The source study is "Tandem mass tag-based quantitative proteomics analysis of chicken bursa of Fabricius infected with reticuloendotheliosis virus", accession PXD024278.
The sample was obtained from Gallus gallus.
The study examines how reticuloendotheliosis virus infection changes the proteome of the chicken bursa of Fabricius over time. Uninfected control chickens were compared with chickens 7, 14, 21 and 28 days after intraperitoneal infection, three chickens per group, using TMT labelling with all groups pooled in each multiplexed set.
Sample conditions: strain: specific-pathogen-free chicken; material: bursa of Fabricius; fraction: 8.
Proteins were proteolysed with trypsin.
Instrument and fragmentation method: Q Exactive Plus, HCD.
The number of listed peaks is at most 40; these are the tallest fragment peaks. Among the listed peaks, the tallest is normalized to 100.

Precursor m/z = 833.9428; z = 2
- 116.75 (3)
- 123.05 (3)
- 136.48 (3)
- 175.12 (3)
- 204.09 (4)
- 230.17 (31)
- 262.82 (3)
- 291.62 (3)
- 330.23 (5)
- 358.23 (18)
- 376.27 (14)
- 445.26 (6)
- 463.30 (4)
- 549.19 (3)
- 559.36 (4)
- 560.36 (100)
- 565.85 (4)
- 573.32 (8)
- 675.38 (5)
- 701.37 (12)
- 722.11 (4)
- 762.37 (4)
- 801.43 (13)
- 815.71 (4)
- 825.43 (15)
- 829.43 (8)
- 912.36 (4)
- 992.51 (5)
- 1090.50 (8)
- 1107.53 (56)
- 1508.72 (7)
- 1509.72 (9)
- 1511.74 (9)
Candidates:
- [+229.1629]-QSQQQYDPSK[+229.1629] [99%]
Modifications: a TMT 6/10/11-plex tag on the N-terminus and a TMT 6/10/11-plex tag on K10 | Monoisotopic mass: 1665.8728 Da | Error: -1.0 ppm | Matched intensity: 77% | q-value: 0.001 | Protein: E1A binding protein p400 (EP400, A0A8V0ZHD2) | Position in protein: 487-496 | Species: Gallus gallus
Fragment assignments:
230.17,whole tag
330.23,a1
358.23,b1
376.27,y1
445.26,b2
463.30,y2
560.36,y3
573.32,b3
675.38,y4
701.37,b4
825.43,precursor-NH3^2+
829.43,b5
992.51,b6
1090.50,b7-NH3
1107.53,b7